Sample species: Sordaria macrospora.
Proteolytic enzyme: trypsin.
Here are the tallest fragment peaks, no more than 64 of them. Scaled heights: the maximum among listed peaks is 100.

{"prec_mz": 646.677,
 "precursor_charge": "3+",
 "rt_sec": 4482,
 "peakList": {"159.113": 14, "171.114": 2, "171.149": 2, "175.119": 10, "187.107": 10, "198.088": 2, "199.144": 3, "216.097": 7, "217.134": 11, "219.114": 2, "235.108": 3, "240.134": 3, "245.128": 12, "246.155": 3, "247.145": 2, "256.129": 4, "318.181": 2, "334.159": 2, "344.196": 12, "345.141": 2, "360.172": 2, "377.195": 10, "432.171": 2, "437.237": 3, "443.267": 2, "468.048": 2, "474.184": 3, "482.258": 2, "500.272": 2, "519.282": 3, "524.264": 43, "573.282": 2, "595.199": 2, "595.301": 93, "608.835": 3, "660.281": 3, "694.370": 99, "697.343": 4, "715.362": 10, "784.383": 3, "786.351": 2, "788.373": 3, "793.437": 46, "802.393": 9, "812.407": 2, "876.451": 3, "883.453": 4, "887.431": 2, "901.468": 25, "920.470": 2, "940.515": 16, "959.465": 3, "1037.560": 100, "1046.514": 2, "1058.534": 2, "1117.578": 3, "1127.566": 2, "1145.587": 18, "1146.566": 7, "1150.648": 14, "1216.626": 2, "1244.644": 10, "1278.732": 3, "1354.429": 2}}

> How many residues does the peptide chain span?
Its length is 17 residues.

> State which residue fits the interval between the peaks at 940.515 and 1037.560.
The gap is 97.045, which matches proline (P), residue mass 97.053.

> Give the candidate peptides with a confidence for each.
#1 VSSQEEKLPFVVAFMAR (confidence 0.99)

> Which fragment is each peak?
y9	1037.560
y6	694.370
y5	595.301
y7	793.437
y4	524.264
b8	901.468
b10	1145.587
y8	940.515
y10	1150.648
a2	159.113
PFV internal	344.196
PF internal	245.128
PF-CO internal	217.134
b2	187.107
y1	175.119
y3	377.195
b11	1244.644
SQ internal	216.097
b8-H2O	883.453
b3-H2O	256.129
b6	660.281
y11	1278.732
a10	1117.578
y9++	519.282
VV internal	199.144
y2	246.155
y15++	876.451
b7	788.373
SQEE internal	474.184
VV-CO internal	171.149
SSQE internal	432.171
VA internal	171.114
b10-H2O	1127.566
y3-NH3	360.172
SQ-H2O internal	198.088
SQE internal	345.141
VAF internal	318.181
EEKL internal	500.272
PFVV internal	443.267
FV internal	247.145
AF internal	219.114

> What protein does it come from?
Amidase domain-containing protein (SMACR_08859, A0A8S8ZGT9), residues 598 to 614.